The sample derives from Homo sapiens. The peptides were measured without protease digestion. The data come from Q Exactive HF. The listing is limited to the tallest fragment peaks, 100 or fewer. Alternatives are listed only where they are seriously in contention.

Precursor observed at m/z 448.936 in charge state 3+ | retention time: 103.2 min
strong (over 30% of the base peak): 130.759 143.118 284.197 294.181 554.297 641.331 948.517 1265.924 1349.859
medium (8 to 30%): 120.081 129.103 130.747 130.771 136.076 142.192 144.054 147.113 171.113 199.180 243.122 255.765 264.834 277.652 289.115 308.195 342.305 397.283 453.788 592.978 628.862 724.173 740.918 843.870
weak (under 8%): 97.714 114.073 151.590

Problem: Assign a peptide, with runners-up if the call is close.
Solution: AVILPPLSPYFK - confident, 99%

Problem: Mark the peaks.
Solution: 120.081 [immonium F] | 129.103 [y1-H2O] | 136.076 [immonium Y] | 143.118 [a2] | 147.113 [y1] | 171.113 [b2] | 277.652 [y4^2] | 284.197 [b3] | 294.181 [y2] | 308.195 [internal LPP] | 397.283 [b4] | 554.297 [y4] | 628.862 [y11-NH3^2] | 641.331 [y5] | 948.517 [y8]